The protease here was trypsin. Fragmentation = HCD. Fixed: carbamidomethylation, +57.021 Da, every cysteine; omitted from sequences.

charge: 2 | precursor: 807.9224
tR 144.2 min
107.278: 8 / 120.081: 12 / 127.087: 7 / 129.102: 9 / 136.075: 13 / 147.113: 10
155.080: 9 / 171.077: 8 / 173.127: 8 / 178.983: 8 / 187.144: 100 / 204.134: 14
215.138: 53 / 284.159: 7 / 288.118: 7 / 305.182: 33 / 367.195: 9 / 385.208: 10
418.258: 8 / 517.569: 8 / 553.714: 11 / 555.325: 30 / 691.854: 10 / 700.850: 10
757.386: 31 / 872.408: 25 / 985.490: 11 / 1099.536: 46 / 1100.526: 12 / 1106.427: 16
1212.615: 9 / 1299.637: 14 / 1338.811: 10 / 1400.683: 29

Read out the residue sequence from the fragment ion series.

Neutral precursor mass: 1613.830 Da, from m/z 807.9224 at charge 2+.

y fragments, read from the C-terminus, starting with one water and one proton (19.018):
y1 147.113: +128.095 = K
y2 204.134: +57.021 = G
y3 305.182: +101.048 = T
y4 418.258: +113.076 = L/I
y5 555.325: +137.067 = H
y7 757.386: +202.061 = a gap, perhaps A + M, or D + S
y8 872.408: +115.022 = D
y9 985.490: +113.082 = L/I
y10 1099.536: +114.046 = N
y11 1212.615: +113.079 = L/I
y12 1299.637: +87.022 = S
y13 1400.683: +101.046 = T
Remainder from the last y ion to MH+: 214.15 = an unresolved gap

So far the sequence reads {214.15}TSLNLD{202.061}HLTGK, with masses in place of the unread parts. Leu and Ile weigh the same, so both are written L.

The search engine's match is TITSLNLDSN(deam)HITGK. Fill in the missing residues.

- TI: calculated 214.132, observed 214.15
- SN(deam): calculated 202.059, observed 202.061
Peptide mass: 1613.826 Da (calculated).

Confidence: 99%
Peak labels: 129.102 -> y1-H2O+, 147.113 -> y1+, 187.144 -> a2+, 204.134 -> y2+, 215.138 -> b2+, 305.182 -> y3+, 385.208 -> b4-H2O+, 418.258 -> y4+, 555.325 -> y5+, 691.854 -> y13-H2O++, 700.850 -> y13++, 757.386 -> y7+, 872.408 -> y8+, 985.490 -> y9+, 1099.536 -> y10+, 1212.615 -> y11+, 1299.637 -> y12+, 1400.683 -> y13+